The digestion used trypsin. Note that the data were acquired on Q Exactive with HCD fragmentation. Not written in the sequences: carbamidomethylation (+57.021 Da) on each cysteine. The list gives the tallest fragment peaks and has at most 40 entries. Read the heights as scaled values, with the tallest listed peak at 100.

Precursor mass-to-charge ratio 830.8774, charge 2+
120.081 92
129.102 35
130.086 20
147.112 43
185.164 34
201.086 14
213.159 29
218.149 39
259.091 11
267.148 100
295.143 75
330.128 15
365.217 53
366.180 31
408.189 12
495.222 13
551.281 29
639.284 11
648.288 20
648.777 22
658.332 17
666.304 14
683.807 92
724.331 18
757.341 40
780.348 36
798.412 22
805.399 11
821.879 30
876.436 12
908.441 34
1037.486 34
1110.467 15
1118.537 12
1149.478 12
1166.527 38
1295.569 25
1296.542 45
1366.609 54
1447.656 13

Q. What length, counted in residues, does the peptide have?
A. Residue count: 14.

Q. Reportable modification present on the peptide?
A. No modifications to list.

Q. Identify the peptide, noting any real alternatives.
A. FFAEEEKNDADFAK (99%)

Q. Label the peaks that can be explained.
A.
- 147.112: y1
- 218.149: y2
- 365.217: y3
- 551.281: y5
- 666.304: y6
- 780.348: y7
- 908.441: y8
- 1037.486: y9
- 1166.527: y10
- 1295.569: y11
- 648.288: y11++
- 1366.609: y12
- 683.807: y12++
- 757.341: y13++
- 295.143: b2
- 366.180: b3
- 495.222: b4
- 1110.467: b9
- 1296.542: b11
- 129.102: y1-H2O
- 130.086: y1-NH3
- 639.284: y11-H2O++
- 267.148: a2
- 201.086: internal AE
- 259.091: internal EE
- 330.128: internal AEE
- 120.081: imm F

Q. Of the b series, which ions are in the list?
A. b2, b3, b4, b9 and b11.